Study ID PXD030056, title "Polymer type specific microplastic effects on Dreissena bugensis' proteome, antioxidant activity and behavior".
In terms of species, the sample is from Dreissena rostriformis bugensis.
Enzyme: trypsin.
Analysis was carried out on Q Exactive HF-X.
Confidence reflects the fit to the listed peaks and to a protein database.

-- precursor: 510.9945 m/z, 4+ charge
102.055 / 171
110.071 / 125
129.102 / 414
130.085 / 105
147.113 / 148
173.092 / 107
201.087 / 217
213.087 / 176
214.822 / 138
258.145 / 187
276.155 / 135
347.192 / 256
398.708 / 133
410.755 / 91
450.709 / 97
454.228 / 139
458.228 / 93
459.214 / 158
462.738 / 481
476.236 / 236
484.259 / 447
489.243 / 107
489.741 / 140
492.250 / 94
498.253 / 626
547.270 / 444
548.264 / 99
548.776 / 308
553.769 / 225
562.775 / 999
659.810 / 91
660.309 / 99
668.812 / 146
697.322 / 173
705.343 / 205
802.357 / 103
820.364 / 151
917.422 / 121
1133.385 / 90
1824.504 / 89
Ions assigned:
| m/z | ion |
|---|---|
| 102.06 | E immonium |
| 129.10 | y1-H2O |
| 130.09 | y1-NH3 |
| 147.11 | y1 |
| 173.09 | internal TA |
| 201.09 | internal AE |
| 213.09 | internal PD |
| 258.15 | y2-H2O |
| 276.16 | y2 |
| 347.19 | y3 |
| 398.71 | b6++ |
| 450.71 | y9-NH3++ |
| 454.23 | b7-NH3++ |
| 458.23 | y4-H2O |
| 459.21 | y9++ |
| 462.74 | b7++ |
| 476.24 | y4 |
| 489.24 | b8-H2O++ |
| 489.74 | b8-NH3++ |
| 498.25 | b8++ |
| 547.27 | y5 |
| 553.77 | b9-H2O++ |
| 562.78 | b9++ |
| 659.81 | b11-H2O++ |
| 660.31 | b11-NH3++ |
| 668.81 | b11++ |
| 697.32 | b12++ |
| 705.34 | y7 |
| 802.36 | y8-H2O |
| 820.36 | y8 |
| 917.42 | y9 |
Peptide candidates:
  QRPREEQAEPDGTAEAEK | 0.99
Elemental formula: C82H133N27O34
Error: -0.9 ppm
Share of listed intensity explained: 82%
From protein: Myosin heavy chain (DPMN_036159, A0A9D4MD52)
Position in protein: 374-391
Neutral mass: 2039.949 Da